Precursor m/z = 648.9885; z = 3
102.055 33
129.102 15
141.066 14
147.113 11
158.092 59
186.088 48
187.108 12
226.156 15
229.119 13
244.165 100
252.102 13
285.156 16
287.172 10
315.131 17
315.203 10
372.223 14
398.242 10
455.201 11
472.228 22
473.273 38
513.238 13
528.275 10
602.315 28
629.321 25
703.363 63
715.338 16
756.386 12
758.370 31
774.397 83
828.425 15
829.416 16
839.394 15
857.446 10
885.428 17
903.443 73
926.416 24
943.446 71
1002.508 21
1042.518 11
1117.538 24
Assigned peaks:
mz,ion
147.113,y1
244.165,y2
315.203,y3
372.223,y4
473.273,y5
602.315,y6
703.363,y7
774.397,y8
903.443,y9
1002.508,y10
1117.538,y11
186.088,b2
315.131,b3
715.338,b6
828.425,b7
943.446,b8
472.228,b8^2
1042.518,b9
129.102,y1-H2O
226.156,y2-H2O
756.386,y8-H2O
885.428,y9-H2O
926.416,b8-NH3
158.092,a2
229.119,int(LD)
287.172,int(TK[Carbamidomethyl])
528.275,int(K[Carbamidomethyl]NLD)
102.055,E immonium
Assignment: NAETK[Carbamidomethyl]NLDVEATETGAPK
Confidence in the match: likely
Not ruled out: none close

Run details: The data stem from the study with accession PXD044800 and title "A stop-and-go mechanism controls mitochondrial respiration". Biological source: Saccharomyces cerevisiae. Sample details: material: mitochondria. enzyme=trypsin. Mass spectrometer used: Orbitrap Exploris 480.